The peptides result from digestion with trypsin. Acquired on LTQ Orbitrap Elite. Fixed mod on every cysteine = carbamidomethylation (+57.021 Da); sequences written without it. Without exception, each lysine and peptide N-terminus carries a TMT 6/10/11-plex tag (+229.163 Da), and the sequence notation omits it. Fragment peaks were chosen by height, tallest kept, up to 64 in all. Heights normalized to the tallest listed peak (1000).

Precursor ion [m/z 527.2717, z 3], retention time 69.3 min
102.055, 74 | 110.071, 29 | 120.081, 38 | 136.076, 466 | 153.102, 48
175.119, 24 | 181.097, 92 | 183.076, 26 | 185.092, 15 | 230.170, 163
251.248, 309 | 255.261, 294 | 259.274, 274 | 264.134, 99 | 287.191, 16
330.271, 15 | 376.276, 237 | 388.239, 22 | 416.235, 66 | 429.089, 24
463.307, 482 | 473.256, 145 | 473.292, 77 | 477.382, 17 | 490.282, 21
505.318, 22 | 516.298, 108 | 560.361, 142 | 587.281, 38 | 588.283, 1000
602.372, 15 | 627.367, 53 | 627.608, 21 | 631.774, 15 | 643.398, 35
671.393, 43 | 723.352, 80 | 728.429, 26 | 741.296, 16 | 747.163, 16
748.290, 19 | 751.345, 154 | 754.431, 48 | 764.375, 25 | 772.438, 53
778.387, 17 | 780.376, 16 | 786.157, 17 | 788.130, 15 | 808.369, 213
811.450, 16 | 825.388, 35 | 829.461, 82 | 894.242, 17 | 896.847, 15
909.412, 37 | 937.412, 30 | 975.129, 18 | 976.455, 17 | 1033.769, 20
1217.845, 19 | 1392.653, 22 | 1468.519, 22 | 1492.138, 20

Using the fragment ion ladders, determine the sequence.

The precursor's neutral mass is 1578.793 Da, given m/z 527.2717 and charge 3+.

Take water plus a proton (19.018) as the start and read the y series from the C-terminus:
y1 376.276: +357.258 = K(+229.16)
y2 463.307: +87.031 = S
y3 560.361: +97.054 = P
y4 643.398: +83.037 = T(-18.01)
y5 772.438: +129.040 = E
y6 829.461: +57.023 = G
Last y ion to MH+: 750.34 = an unread stretch

b series read N-terminus first; origin at a proton (1.007):
b1 287.191: +286.184 = G with the terminal +229.16
b2 416.235: +129.044 = E
b3 473.256: +57.021 = G
b4 588.283: +115.027 = D
b5 751.345: +163.062 = Y
b6 808.369: +57.024 = G
b7 937.412: +129.043 = E

The assignment is GEGDYGET(-18.01)PSK, and calculation gives its mass as 1578.793 Da.

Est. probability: 90%
Interpreted peaks: 588.283 = b(4) | 463.307 = y(2) | 136.076 = immonium Y | 376.276 = y(1) | 808.369 = b(6) | 230.170 = cleaved tag | 751.345 = b(5) | 473.256 = b(3) | 560.361 = y(3) | 181.097 = int(T(-18.01)P) | 829.461 = y(6) | 723.352 = a(5) | 102.055 = immonium E | 416.235 = b(2) | 772.438 = y(5) | 754.431 = y(5)-H2O | 153.102 = int(T(-18.01)P-CO) | 909.412 = a(7) | 643.398 = y(4) | 937.412 = b(7) | 388.239 = a(2) | 811.450 = y(6)-H2O | 287.191 = b(1) | 780.376 = a(6) | 185.092 = int(PS)